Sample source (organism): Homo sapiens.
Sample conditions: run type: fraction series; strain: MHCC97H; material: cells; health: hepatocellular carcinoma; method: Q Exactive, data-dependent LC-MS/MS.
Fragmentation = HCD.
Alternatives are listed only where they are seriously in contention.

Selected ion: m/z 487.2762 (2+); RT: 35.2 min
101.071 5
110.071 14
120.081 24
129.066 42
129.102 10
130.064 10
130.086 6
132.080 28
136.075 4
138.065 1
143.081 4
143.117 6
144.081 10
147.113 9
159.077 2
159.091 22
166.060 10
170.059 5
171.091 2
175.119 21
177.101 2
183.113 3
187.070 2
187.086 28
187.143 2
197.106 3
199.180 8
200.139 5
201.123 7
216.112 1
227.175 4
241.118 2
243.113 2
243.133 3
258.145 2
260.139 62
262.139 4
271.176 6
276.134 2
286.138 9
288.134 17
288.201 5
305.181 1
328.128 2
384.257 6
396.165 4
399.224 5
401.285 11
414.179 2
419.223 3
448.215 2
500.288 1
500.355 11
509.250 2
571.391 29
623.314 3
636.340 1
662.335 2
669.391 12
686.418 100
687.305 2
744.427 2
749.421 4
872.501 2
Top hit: TWN(+0.98)AVLLR, 0.99
PTMs: deamidation on N3; Elemental formula: C45H72N12O12; Theoretical neutral mass: 972.5393 Da; Precursor mass error: -1.5 ppm; Backbone bonds with an ion: 7 of 7; Protein: UDP-glucose 4-epimerase (GALE, Q14376); Organism: Homo sapiens; Order taken from the database: none
Explained peaks: 175.119 -> y1; 288.201 -> y2; 401.285 -> y3; 500.355 -> y4; 571.391 -> y5; 686.418 -> y6; 872.501 -> y7; 288.134 -> b2; 271.176 -> y2-NH3; 384.257 -> y3-NH3; 669.391 -> y6-NH3; 260.139 -> a2; 159.077 -> int N(+0.98)A-CO; 187.070 -> int N(+0.98)A; 199.180 -> int LL-CO; 227.175 -> int LL; 286.138 -> int N(+0.98)AV; 399.224 -> int N(+0.98)AVL; 159.091 -> imm. W